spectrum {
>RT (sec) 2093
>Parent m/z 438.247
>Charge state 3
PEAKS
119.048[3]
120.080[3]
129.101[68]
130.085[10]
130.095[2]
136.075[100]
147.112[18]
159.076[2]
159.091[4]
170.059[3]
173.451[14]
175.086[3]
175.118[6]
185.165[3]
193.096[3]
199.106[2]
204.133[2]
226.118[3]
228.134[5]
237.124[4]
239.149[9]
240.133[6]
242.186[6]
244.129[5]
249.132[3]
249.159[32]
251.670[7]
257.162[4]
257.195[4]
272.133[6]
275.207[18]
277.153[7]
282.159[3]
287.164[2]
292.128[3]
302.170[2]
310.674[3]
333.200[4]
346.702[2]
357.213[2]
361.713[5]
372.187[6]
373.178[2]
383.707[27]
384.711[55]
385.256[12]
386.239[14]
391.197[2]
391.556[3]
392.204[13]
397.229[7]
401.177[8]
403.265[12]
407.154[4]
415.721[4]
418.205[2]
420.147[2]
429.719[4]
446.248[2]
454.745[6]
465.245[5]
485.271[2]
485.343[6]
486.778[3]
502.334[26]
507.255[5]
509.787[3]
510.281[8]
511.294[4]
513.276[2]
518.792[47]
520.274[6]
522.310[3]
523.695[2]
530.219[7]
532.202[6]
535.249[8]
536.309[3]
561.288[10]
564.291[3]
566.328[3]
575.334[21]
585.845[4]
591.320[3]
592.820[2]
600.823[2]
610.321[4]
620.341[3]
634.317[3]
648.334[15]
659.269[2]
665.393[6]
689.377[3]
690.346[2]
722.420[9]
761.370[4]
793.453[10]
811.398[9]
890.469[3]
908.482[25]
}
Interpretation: YLKDAGYVQKK
Probability correct: 0.99
Modified residues: none
Explained intensity: 64%
Backbone bonds with an ion: 10 of 10
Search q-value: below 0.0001
Measured neutral mass: 1311.719 Da
Ion assignments: {"y1": 147.112, "y2": 275.207, "y3": 403.265, "y4": 502.334, "y4++": 251.670, "y5": 665.393, "y5++": 333.200, "y6": 722.420, "y6++": 361.713, "y7": 793.453, "y7++": 397.229, "y8": 908.482, "y8++": 454.745, "y9++": 518.792, "y10++": 575.334, "b2": 277.153, "b4": 520.274, "b6": 648.334, "b7": 811.398, "y1-H2O": 129.101, "y1-NH3": 130.085, "y2-H2O": 257.195, "y3-H2O": 385.256, "y3-NH3": 386.239, "y8-H2O": 890.469, "y9-H2O++": 509.787, "y9-NH3++": 510.281, "y10-H2O++": 566.328, "a2": 249.159, "a6": 620.341, "int(VQ)": 228.134, "int(LK)": 242.186, "int(KD)": 244.129, "int(QK)": 257.162, "int(AGY)": 292.128, "int(LKD)": 357.213, "int(KDAG)": 372.187, "int(YVQ)": 391.197, "int(DAGY)": 407.154, "imm Y": 136.075}

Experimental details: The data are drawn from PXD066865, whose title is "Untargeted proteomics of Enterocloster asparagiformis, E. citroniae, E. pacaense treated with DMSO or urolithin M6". Sample conditions: material: cell lysate; treatment: vehicle (DMSO); time: 4 h. Proteolysis was carried out with trypsin. The data come from Orbitrap Fusion.